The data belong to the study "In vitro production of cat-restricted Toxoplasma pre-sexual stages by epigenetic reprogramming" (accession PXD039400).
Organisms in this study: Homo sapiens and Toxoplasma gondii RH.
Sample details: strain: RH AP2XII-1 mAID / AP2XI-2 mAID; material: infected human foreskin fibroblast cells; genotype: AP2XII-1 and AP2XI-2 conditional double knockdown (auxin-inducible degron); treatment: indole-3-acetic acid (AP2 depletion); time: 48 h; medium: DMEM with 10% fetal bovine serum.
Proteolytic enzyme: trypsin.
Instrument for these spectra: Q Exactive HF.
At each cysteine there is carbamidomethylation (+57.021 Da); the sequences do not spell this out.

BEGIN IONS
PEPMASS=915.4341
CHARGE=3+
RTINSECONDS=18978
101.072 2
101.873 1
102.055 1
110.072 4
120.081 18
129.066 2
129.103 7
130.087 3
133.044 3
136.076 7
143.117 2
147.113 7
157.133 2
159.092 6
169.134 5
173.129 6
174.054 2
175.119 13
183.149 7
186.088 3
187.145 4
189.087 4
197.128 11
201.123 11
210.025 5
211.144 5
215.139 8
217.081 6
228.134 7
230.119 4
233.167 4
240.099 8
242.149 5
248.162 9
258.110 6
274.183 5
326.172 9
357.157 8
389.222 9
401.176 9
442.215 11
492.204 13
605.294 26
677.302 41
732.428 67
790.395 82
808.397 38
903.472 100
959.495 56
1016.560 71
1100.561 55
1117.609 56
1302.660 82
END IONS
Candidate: SEFQLIDLSDDGFCTLLLENGETK
Estimated confidence: high
Mods: only the fixed ones | Precursor error: -3.4 ppm | Matched intensity: 53% | Bonds covered: 10 of 23 | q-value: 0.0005 | Source protein: Eukaryotic translation initiation factor 5A (BN1205_000540, A0A0F7V824) | Protein's organism: Toxoplasma gondii | Neutral mass: 2743.280 Da | Order taken from the database: S1-E2, F3-Q4, I6-C14, E19-E22
Interpreted peaks:
147.113	y1
248.162	y2
677.302	y6
790.395	y7
903.472	y8
1016.560	y9
1117.609	y10
217.081	b2
492.204	b4
605.294	b5
129.103	y1-H2O
130.087	y1-NH3
189.087	a2
173.129	internal-LS-CO
187.145	internal-TL-CO
197.128	internal-TL-H2O
201.123	internal-LS
215.139	internal-TL
242.149	internal-QL
101.072	Q immonium
102.055	E immonium
120.081	F immonium
133.044	C(cam) immonium